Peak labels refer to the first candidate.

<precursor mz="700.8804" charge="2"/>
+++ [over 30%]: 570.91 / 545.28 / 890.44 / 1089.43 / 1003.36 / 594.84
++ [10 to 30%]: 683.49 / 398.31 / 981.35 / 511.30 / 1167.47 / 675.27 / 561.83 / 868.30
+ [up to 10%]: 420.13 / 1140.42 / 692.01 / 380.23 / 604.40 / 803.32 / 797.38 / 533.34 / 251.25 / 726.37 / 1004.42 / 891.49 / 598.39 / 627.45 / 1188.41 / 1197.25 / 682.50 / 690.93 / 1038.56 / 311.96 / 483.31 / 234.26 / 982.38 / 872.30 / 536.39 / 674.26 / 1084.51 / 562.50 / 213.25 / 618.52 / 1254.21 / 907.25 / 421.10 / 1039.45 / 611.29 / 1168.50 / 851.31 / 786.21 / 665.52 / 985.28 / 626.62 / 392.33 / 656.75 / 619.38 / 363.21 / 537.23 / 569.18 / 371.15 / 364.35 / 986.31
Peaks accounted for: 234.26 y2; 363.21 y3; 420.13 y4; 533.34 y5; 604.40 y6; 675.27 y7; 803.32 y8; 890.44 y9; 1003.36 y10; 1140.42 y11; 570.91 y11(2+); 627.45 y12(2+); 398.31 b3; 511.30 b4; 598.39 b5; 726.37 b6; 797.38 b7; 868.30 b8; 981.35 b9; 1038.56 b10; 1167.47 b11; 872.30 y9-18; 561.83 y11-18(2+); 380.23 b3-18; 483.31 a4; 692.01 precursor-18(2+); 421.10 y4 iso1; 891.49 y9 iso1; 982.38 b9 iso1; 1004.42 y10 iso1; 1039.45 b10 iso1; 1168.50 b11 iso1
Proposed sequence: FLHLSQAALGESK
Probability correct: 0.99
Intensity explained: 63% | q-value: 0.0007 | Observed mass: 1399.746 Da

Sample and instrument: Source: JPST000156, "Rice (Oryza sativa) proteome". Biological source: Oryza sativa. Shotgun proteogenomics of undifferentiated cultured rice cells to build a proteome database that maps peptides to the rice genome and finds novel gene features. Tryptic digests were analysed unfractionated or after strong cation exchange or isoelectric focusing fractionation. enzyme=trypsin. Spectra were recorded on LTQ Orbitrap using CID fragmentation. Fragment tolerance: 0.5 m/z.